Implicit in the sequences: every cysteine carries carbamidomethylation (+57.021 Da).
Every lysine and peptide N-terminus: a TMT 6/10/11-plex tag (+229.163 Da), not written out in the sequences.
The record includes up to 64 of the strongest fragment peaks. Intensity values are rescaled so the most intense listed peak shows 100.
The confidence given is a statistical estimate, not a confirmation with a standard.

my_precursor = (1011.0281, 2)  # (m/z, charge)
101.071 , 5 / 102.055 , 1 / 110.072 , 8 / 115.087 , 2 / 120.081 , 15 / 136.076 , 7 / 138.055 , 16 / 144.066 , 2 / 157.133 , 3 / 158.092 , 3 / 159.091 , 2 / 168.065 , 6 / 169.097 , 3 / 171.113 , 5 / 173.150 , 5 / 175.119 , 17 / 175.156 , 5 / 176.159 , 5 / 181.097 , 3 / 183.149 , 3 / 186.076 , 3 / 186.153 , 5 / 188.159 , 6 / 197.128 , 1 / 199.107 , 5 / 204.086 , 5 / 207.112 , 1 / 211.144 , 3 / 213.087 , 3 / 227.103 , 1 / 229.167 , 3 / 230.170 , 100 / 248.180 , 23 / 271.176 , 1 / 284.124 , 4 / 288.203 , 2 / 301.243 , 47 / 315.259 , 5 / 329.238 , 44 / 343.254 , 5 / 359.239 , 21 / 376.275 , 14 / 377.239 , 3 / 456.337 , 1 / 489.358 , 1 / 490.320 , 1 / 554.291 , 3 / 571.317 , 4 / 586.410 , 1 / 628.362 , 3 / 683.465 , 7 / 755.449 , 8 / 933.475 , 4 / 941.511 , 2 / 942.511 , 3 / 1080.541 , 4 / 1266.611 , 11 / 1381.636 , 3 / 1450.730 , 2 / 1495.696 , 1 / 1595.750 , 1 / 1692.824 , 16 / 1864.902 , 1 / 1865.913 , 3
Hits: {"VPTLDGEFSFQPDALR": "99%"}
Modified residues: only the fixed ones
Elemental formula: C89[13C]4H142N21[15N]O28
Theoretical neutral mass: 2020.0468 Da
Bonds covered: 9 of 15
From protein: Si:dkey-256h2.1 (si:dkey-256h2.1, I3JH57)
Species: Oreochromis niloticus
Marked peaks:
| m/z | ion |
|---|---|
| 101.07 | imm(Q) |
| 102.06 | imm(E) |
| 120.08 | imm(F) |
| 158.09 | y1-NH3 |
| 171.11 | PT-CO internal |
| 175.12 | y1 |
| 181.10 | PT-H2O internal |
| 199.11 | PT internal |
| 213.09 | PD internal |
| 230.17 | cleaved tag |
| 271.18 | y2-NH3 |
| 284.12 | PDA internal |
| 288.20 | y2 |
| 301.24 | a1 |
| 329.24 | b1 |
| 359.24 | y3 |
| 554.29 | y5-NH3 |
| 571.32 | y5 |
| 755.45 | b5 |
| 933.48 | y8 |
| 941.51 | b7 |
| 942.51 | b7 iso1 |
| 1080.54 | y9 |
| 1266.61 | y11 |
| 1381.64 | y12 |
| 1450.73 | b11 |
| 1692.82 | y15 |

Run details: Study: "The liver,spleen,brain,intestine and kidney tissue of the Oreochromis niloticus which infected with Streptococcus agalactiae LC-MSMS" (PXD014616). The sample was sourced from Oreochromis niloticus niloticus. Experimental condition: fraction: 10. Proteolytic enzyme: trypsin. Instrument used: Q Exactive. Fragmentation used: HCD.